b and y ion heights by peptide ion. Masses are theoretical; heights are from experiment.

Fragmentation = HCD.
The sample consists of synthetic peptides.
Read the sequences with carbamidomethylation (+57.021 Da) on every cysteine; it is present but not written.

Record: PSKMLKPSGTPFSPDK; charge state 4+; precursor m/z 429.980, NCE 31
359.193   10000 "y3"
446.225   9902 "y4"
514.284   6401 "b10^2+"
345.676   4600 "y6^2+"
593.293   3701 "y5"
147.113   3601 "y1"
185.092   3000 "b2"
262.140   3000 "y2"
157.097   2500 "b3^2+"
690.346   2300 "y6"
557.312   1899 "b5"
313.187   1600 "b3"
444.228   1400 "b4"
180.100   1300 "y3^2+"
463.760   900 "b9^2+"
375.543   700 "b11^3+"
562.810   700 "b11^2+"
685.407   700 "b6"
223.616   600 "y4^2+"
343.207   500 "b6^2+"
391.733   400 "b7^2+"
636.344   400 "b12^2+"
435.249   300 "b8^2+"
524.269   300 "b15^3+"
1027.560   300 "b10"
396.200   200 "y7^2+"
425.231   200 "y12^3+"
782.459   200 "b7"
926.513   200 "b9"
279.159   100 "b5^2+"
637.343   100 "y12^2+"
728.387   100 "b14^2+"

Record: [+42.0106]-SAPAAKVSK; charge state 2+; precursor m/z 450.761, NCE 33
350.721   10000 "y7^2+"
700.435   3401 "y7"
603.382   2700 "y6"
532.345   1801 "y5"
147.113   900 "y1"
386.240   900 "y8^2+"
333.213   800 "y3"
234.145   600 "y2"
298.140   500 "b3"
461.308   300 "y4"
369.177   200 "b4"
302.195   100 "y6^2+"

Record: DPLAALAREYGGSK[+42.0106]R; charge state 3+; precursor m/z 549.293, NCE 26
660.855   10000 "y12^2+"
625.336   7700 "y11^2+"
717.397   3701 "y13^2+"
589.817   2400 "y10^2+"
326.171   1500 "b3"
533.275   1300 "y9^2+"
397.208   1100 "b4"
213.087   900 "b2"
468.245   500 "b5"
546.299   400 "y5"
497.757   300 "y8^2+"
469.259   200 "b9^2+"
581.329   200 "b6"
709.363   200 "y6"
404.737   100 "b8^2+"
765.923   100 "y14^2+"
838.405   100 "y7"
937.510   100 "b9"

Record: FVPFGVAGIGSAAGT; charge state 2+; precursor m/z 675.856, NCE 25
704.357   10000 "y9"
647.355   9546 "b6"
888.498   5908 "b9"
177.087   5454 "y2"
247.144   5454 "b2"
463.215   5000 "y6"
548.287   4546 "b5"
120.066   2727 "y1"
633.320   2727 "y8"
718.392   2273 "b7"
1104.568   2273 "y13"
1174.625   2273 "b13"
1103.588   1818 "b12"
248.124   1364 "y3"
576.299   1364 "y7"
775.414   1364 "b8"
945.519   1364 "b10"
344.197   909 "b3"
803.426   909 "y10"
1032.551   909 "b11"
1231.647   909 "b14"
319.161   454 "y4"
406.193   454 "y5"
491.265   454 "b4"

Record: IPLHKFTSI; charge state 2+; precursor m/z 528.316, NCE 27
471.774   10000 "y8^2+"
732.404   1300 "y6"
462.769   1200 "b8^2+"
211.144   1100 "b2"
942.541   1100 "y8"
845.488   1000 "y7"
219.134   600 "y2"
423.248   600 "y7^2+"
366.706   500 "y6^2+"
595.345   500 "y5"
324.228   200 "b3"
419.253   200 "b7^2+"
461.287   200 "b4"
837.498   200 "b7"
924.530   200 "b8"
589.382   100 "b5"
736.450   100 "b6"